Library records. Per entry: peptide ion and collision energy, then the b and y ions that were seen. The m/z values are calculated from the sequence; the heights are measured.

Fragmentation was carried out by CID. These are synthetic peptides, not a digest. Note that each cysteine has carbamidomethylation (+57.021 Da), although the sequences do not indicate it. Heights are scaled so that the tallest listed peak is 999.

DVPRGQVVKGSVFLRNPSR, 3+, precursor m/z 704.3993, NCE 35
(215.1026;7) b2
(237.1270;18) y4 2+
(262.1510;14) y2
(263.1426;7) b5 2+
(312.1554;14) b3
(315.1775;21) y5 2+
(327.1719;21) b6 2+
(359.2037;124) y3
(371.7196;43) y6 2+
(426.2403;20) b8 2+
(445.2538;45) y7 2+
(468.2565;67) b4
(473.2467;195) y4
(518.7985;32) b10 2+
(525.2780;42) b5
(538.3040;83) y9 2+
(562.3146;43) b11 2+
(566.8147;77) y10 2+
(629.3478;58) y5
(630.8622;116) y11 2+
(653.3365;91) b6
(680.3964;199) y12 2+
(685.3830;177) b13 2+
(729.9306;90) y13 2+
(741.9250;56) b14 2+
(742.4318;49) y6
(752.4050;189) b7
(793.9599;69) y14 2+
(819.9756;203) b15 2+
(822.4706;999) y15 2+
(851.4734;347) b8
(876.9970;109) b16 2+
(889.5002;95) y7
(900.5212;47) y16 2+
(925.5234;37) b17 2+
(949.0475;41) y17 2+
(969.0394;453) b18 2+
(979.5684;110) b9
(988.5687;29) y8
(998.5818;14) y18 2+
(1036.5898;13) b10
(1075.6007;12) y9
(1123.6218;14) b11
(1132.6222;26) y10
(1222.6902;7) b12
(1260.7172;9) y11
(1359.7855;1) y12
(1369.7587;10) b13
(1482.8428;4) b14
(1643.9340;2) y15

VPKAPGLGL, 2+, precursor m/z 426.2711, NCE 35
(132.1019;8) y1
(189.1234;48) y2
(197.1284;34) b2
(247.1603;1) b5 2+
(275.6710;1) b6 2+
(302.2074;6) y3
(325.2234;12) b3
(328.2105;1) y7 2+
(332.2130;13) b7 2+
(359.2289;4) y4
(360.7238;49) b8 2+
(376.7369;999) y8 2+
(396.2605;29) b4
(456.2816;41) y5
(493.3133;3) b5
(527.3188;23) y6
(550.3348;7) b6
(655.4138;157) y7
(663.4188;83) b7
(720.4403;26) b8
(752.4665;127) y8

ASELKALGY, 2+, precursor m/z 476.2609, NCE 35
(159.0764;135) b2
(182.0812;389) y1
(239.1026;712) y2
(265.1526;3) b5 2+
(276.1630;5) y5 2+
(288.1190;126) b3
(332.7050;1) y6 2+
(352.1867;59) y3
(357.2133;6) b7 2+
(385.7240;93) b8 2+
(397.2263;161) y7 2+
(401.2031;280) b4
(423.2238;98) y4
(440.7424;263) y8 2+
(529.2980;55) b5
(551.3188;543) y5
(600.3351;52) b6
(664.4028;618) y6
(713.4192;999) b7
(770.4407;488) b8
(793.4454;617) y7
(880.4775;32) y8

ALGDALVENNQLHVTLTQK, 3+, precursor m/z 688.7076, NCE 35
(242.1499;13) b3
(245.1552;11) y4 2+
(345.2133;5) y6 2+
(357.1768;102) b4
(376.2191;20) y3
(413.7427;5) y7 2+
(428.2140;66) b5
(470.2847;53) y8 2+
(489.3031;11) y4
(534.3140;17) y9 2+
(541.2980;167) b6
(590.3508;35) y5
(591.3355;33) y10 2+
(640.3665;188) b7
(648.3569;145) y11 2+
(688.3519;8) b13 2+
(712.8782;502) y12 2+
(737.8860;6) b14 2+
(762.4125;955) y13 2+
(769.4091;35) b8
(788.4099;16) b15 2+
(818.9545;456) y14 2+
(826.4781;18) y7
(854.4730;247) y15 2+
(883.4520;18) b9
(895.4758;7) b17 2+
(911.9865;73) y16 2+
(939.5622;19) y8
(940.4973;999) y17 2+
(959.5051;24) b18 2+
(1067.6207;10) y9
(1125.5535;2) b11
(1238.6376;4) b12
(1295.7067;1) y11

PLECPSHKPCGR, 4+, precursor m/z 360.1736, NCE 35
(175.1190;12) y1
(196.5892;6) y3 2+
(206.4444;1) y5 3+
(211.1441;174) b2
(232.1404;25) y2
(245.1156;116) y4 2+
(252.1308;112) y6 3+
(281.1414;13) y7 3+
(309.1630;172) y5 2+
(313.4923;383) y8 3+
(317.1569;16) b8 3+
(340.1867;145) b3
(349.5078;38) b9 3+
(366.8359;225) y9 3+
(377.6925;999) y6 2+
(392.1711;60) y3
(402.8513;61) b10 3+
(409.8501;376) y10 3+
(411.1842;29) b7 2+
(421.2085;217) y7 2+
(421.8585;140) b11 3+
(447.5448;892) y11 3+
(469.7349;498) y8 2+
(475.2317;44) b8 2+
(489.2238;468) y4
(500.2173;324) b4
(523.7581;5) b9 2+
(549.7502;454) y9 2+
(597.2701;8) b5
(603.7734;1) b10 2+
(614.2715;94) y10 2+
(617.3188;66) y5
(632.2841;1) b11 2+
(670.8135;1) y11 2+
(684.3021;10) b6
(754.3777;6) y6
(821.3610;2) b7
(841.4097;1) y7
(938.4625;1) y8

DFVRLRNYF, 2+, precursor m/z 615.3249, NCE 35
(263.1026;25) b2
(300.1505;1) y4 2+
(316.1818;4) b5 2+
(329.1496;20) y2
(362.1711;7) b3
(394.2323;51) b6 2+
(434.7430;7) y6 2+
(443.1925;15) y3
(451.2538;57) b7 2+
(484.2773;140) y7 2+
(518.2722;64) b4
(532.7855;46) b8 2+
(557.8115;999) y8 2+
(599.2936;26) y4
(631.3562;8) b5
(712.3777;57) y5
(787.4573;9) b6
(868.4788;3) y6
(901.5002;10) b7
(967.5472;1) y7
(1064.5636;2) b8

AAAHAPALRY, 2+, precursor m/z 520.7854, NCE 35
(182.0812;25) y1
(214.1186;6) b3
(260.1373;1) b6 2+
(310.1818;5) y5 2+
(338.1823;27) y2
(345.7003;3) y6 2+
(351.1775;192) b4
(352.1979;28) b8 2+
(414.2298;417) y7 2+
(422.2146;434) b5
(430.2485;127) b9 2+
(449.7483;227) y8 2+
(451.2664;14) y3
(485.2669;57) y9 2+
(522.3035;1) y4
(590.3045;11) b7
(619.3562;999) y5
(690.3933;503) y6
(703.3886;19) b8
(827.4523;51) y7
(859.4897;15) b9
(898.4894;15) y8
(969.5265;1) y9

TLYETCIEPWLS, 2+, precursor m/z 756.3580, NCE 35
(215.1390;9) b2
(378.2024;48) b3
(405.2133;24) y3
(502.2660;722) y4
(507.2449;129) b4
(608.2926;116) b5
(631.3086;546) y5
(744.3926;195) y6
(768.3232;34) b6
(881.4073;467) b7
(904.4233;176) y7
(1005.4710;203) y8
(1010.4500;999) b8
(1107.5027;23) b9
(1134.5135;57) y9
(1293.5820;315) b10
(1297.5769;15) y10
(1406.6660;9) b11